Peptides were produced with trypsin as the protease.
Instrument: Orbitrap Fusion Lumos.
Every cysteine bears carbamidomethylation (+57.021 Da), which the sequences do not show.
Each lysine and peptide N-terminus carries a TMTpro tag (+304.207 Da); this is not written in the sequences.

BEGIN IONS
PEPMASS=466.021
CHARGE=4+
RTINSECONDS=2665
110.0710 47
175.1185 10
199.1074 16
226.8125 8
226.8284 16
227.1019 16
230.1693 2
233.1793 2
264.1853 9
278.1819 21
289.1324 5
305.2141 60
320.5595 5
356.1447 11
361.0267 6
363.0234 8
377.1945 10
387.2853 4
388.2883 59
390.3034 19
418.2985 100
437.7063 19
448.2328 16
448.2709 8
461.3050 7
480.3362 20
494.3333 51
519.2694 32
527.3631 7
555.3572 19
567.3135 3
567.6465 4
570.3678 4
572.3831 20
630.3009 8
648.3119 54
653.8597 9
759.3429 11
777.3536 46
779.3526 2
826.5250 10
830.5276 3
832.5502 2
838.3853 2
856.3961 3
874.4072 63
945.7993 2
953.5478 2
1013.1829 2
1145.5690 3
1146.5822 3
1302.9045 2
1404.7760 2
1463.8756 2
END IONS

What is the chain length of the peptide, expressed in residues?
Number of residues: 11.

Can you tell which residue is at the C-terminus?
Arginine, written R.

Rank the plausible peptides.
1) LHKPEEAAAMR - confident, 99%

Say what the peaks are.
b1+ (418.2985), y8+ (874.4072), cleaved tag (305.2141), y6+ (648.3119), b3++ (494.3333), H immonium (110.0710), y7+ (777.3536), y5+ (519.2694), b2++ (278.1819), a1+ (390.3034), y8++ (437.7063), b2+ (555.3572), y4+ (448.2328), internal PE (227.1019), internal PE-CO (199.1074), y7-H2O+ (759.3429), internal PEE (356.1447), y3+ (377.1945), y1+ (175.1185), y9++ (653.8597), b6+++ (448.2709), y6-H2O+ (630.3009), a2+ (527.3631), y2-NH3+ (289.1324), internal HK (570.3678), y8-H2O+ (856.3961)

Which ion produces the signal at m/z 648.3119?
Peak at m/z 648.3119, assigned y6+: the last 6 residues (EAAAMR), charge 1+.

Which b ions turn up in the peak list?
b1, b2, b3 and b6.

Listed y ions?
y1, y3, y4, y5, y6, y7, y8 and y9.

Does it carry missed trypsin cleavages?
None present.